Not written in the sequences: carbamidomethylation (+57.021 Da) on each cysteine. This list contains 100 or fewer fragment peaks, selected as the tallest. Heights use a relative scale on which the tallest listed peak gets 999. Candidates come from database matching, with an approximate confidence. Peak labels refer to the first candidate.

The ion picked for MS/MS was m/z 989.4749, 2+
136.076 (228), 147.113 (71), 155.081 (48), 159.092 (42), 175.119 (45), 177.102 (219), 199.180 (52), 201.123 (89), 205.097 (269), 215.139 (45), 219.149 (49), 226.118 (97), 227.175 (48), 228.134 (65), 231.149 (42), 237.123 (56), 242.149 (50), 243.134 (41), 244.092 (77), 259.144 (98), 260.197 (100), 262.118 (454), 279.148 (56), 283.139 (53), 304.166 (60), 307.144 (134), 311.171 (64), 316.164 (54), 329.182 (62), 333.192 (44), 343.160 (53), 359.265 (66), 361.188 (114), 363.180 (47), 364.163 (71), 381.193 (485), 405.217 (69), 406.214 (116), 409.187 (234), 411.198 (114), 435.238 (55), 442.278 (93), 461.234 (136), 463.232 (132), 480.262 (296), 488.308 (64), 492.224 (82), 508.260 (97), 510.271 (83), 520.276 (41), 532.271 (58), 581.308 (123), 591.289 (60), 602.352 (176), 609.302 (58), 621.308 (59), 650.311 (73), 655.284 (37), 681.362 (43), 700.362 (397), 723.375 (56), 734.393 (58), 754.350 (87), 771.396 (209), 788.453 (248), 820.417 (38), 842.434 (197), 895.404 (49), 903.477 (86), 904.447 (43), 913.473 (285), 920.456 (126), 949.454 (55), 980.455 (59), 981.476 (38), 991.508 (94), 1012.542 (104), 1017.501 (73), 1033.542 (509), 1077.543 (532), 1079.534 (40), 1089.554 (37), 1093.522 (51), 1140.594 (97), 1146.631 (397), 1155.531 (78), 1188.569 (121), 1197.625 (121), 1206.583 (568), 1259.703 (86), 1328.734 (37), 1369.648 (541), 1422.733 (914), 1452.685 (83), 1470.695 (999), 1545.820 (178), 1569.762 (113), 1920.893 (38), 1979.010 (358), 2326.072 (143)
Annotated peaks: 136.076 imm(Y), 147.113 y_1, 177.102 a_2, 205.097 b_2, 260.197 y_2, 262.118 b_3, 304.166 int GFV, 343.160 int VNE, 359.265 y_3, 381.193 a_4, 409.187 b_4, 480.262 a_5, 488.308 y_4, 508.260 b_5, 581.308 a_6, 591.289 b_6-H2O, 602.352 y_5, 609.302 b_6, 754.350 b_7-H2O, 788.453 y_7, 903.477 y_8, 1077.543 y_10, 1188.569 y_11-H2O, 1206.583 y_11, 1369.648 y_12, 1452.685 y_13-H2O, 1470.695 y_13, 1569.762 y_14
Proposed peptides:
  GFGFVTYESSDSVNEVLK, probability 99%
PTMs: none; Mass error: -0.8 ppm; Explained intensity: 45%; Bond coverage: 14 of 17; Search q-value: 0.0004; From protein: RRM domain-containing protein (NEMVEDRAFT_v1g35532, A7RG33); Position in protein: 40-57; Species: Nematostella vectensis; Observed mass: 1976.935 Da; Order not shown by the fragments: G1-F2, S12-V13

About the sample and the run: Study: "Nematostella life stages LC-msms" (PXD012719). The sample material stems from Nematostella vectensis. The peptides come from proteins digested with trypsin. Recorded on Q Exactive. Processing: isotope clusters collapsed and converted to charge 1; other peaks left as measured.